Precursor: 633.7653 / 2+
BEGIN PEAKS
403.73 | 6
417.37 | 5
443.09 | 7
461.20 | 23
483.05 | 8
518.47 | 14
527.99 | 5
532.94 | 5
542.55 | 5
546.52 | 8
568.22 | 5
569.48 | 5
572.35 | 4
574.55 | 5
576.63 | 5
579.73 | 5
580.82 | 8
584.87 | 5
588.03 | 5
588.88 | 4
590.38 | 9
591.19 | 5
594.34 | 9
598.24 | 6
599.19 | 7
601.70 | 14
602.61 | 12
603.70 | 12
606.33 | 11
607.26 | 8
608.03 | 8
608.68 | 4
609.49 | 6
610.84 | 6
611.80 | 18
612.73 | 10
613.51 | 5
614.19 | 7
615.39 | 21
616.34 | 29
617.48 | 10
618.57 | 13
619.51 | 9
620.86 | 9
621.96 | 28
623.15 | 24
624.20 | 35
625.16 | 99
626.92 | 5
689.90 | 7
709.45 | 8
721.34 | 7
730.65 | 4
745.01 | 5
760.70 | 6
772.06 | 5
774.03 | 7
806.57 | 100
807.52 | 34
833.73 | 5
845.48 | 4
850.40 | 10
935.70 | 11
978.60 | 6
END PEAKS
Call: SDEEPYEQGGR
Confidence: 99%
Not ruled out: none found
Intensity explained: 40%
Neutral mass: 1265.516 Da
Order not fixed by the main ion series: D2-E3, G9-R11
Peak identities:
BEGIN PEAKS
403.73 | 6 "?"
417.37 | 5 "y4+"
443.09 | 7 "?"
461.20 | 23 "b4+"
483.05 | 8 "?"
518.47 | 14 "?"
527.99 | 5 "?"
532.94 | 5 "?"
542.55 | 5 "?"
546.52 | 8 "y5+"
568.22 | 5 "?"
569.48 | 5 "?"
572.35 | 4 "?"
574.55 | 5 "?"
576.63 | 5 "?"
579.73 | 5 "?"
580.82 | 8 "?"
584.87 | 5 "?"
588.03 | 5 "?"
588.88 | 4 "?"
590.38 | 9 "y10++"
591.19 | 5 "?"
594.34 | 9 "?"
598.24 | 6 "?"
599.19 | 7 "?"
601.70 | 14 "?"
602.61 | 12 "?"
603.70 | 12 "?"
606.33 | 11 "?"
607.26 | 8 "?"
608.03 | 8 "?"
608.68 | 4 "?"
609.49 | 6 "?"
610.84 | 6 "?"
611.80 | 18 "?"
612.73 | 10 "?"
613.51 | 5 "?"
614.19 | 7 "?"
615.39 | 21 "?"
616.34 | 29 "?"
617.48 | 10 "?"
618.57 | 13 "?"
619.51 | 9 "?"
620.86 | 9 "?"
621.96 | 28 "?"
623.15 | 24 "?"
624.20 | 35 "?"
625.16 | 99 "parent-H2O++"
626.92 | 5 "?"
689.90 | 7 "?"
709.45 | 8 "y6+"
721.34 | 7 "b6+"
730.65 | 4 "?"
745.01 | 5 "?"
760.70 | 6 "?"
772.06 | 5 "?"
774.03 | 7 "?"
806.57 | 100 "y7+"
807.52 | 34 "y7+ isotope"
833.73 | 5 "?"
845.48 | 4 "?"
850.40 | 10 "b7+"
935.70 | 11 "y8+"
978.60 | 6 "b8+"
END PEAKS

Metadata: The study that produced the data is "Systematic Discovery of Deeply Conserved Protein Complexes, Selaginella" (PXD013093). Organism of origin: Selaginella moellendorffii. Sample details: run type: fraction series; material: green tissue; extract: native protein extract, size exclusion chromatography; fraction: SEC fraction 23. Enzyme: trypsin. The instrument used was Orbitrap Fusion Lumos. Expect fragment mass errors of up to 0.5 m/z.